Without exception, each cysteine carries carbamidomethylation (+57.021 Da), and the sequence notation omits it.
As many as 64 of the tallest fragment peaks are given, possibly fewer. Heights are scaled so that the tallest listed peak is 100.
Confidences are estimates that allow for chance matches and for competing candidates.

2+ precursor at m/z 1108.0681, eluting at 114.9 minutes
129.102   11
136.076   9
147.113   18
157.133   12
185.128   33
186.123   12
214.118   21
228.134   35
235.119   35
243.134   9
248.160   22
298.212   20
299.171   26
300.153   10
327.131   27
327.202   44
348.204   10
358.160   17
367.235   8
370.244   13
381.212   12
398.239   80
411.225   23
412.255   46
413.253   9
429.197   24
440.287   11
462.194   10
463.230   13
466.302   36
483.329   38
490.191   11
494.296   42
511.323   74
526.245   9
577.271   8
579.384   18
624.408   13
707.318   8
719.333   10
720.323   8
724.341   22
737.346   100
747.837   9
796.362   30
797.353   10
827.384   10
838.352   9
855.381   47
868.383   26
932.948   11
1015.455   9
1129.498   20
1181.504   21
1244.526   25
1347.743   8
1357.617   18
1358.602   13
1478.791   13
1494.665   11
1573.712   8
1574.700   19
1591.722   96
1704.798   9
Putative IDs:
- LALNVIPHIDNFMPNDYTK | 99%
Mods: none | Precursor mass error: +3.3 ppm | Backbone bonds with an ion: 16 of 18 | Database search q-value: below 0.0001 | Order not fixed by the main ion series: L1-A2, P14-N15
Fragment matches: {"y1-H2O+": 129.10, "imm(Y)": 136.08, "y1+": 147.11, "a2+": 157.13, "b2+": 185.13, "internal-NV-CO": 186.12, "internal-NV": 214.12, "internal-LN": 228.13, "internal-PH": 235.12, "y2+": 248.16, "b3+": 298.21, "internal-ALN": 299.17, "internal-PND": 327.13, "internal-LNV": 327.20, "internal-IPH": 348.20, "internal-ALNV": 398.24, "y3+": 411.23, "b4+": 412.26, "internal-LNVI": 440.29, "internal-PHID": 463.23, "a5+": 483.33, "internal-PNDY": 490.19, "b5-NH3+": 494.30, "b5+": 511.32, "y4+": 526.25, "internal-PHIDN": 577.27, "b6+": 624.41, "y6-H2O+": 719.33, "y6-NH3+": 720.32, "internal-PHIDNF": 724.34, "y6+": 737.35, "y12++": 747.84, "y13++": 796.36, "y7+": 868.38, "y8+": 1015.46, "y9+": 1129.50, "y10+": 1244.53, "b12+": 1347.74, "y11+": 1357.62, "b13+": 1478.79, "y12+": 1494.67, "y13-H2O+": 1573.71, "y13-NH3+": 1574.70, "y13+": 1591.72, "y14+": 1704.80}

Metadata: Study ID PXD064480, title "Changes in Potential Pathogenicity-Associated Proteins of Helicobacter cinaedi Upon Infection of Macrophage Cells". The sample was prepared from Helicobacter cinaedi CCUG 18818 = ATCC BAA-847. Enzymatic digestion was performed using trypsin. Instrument used: Q Exactive HF.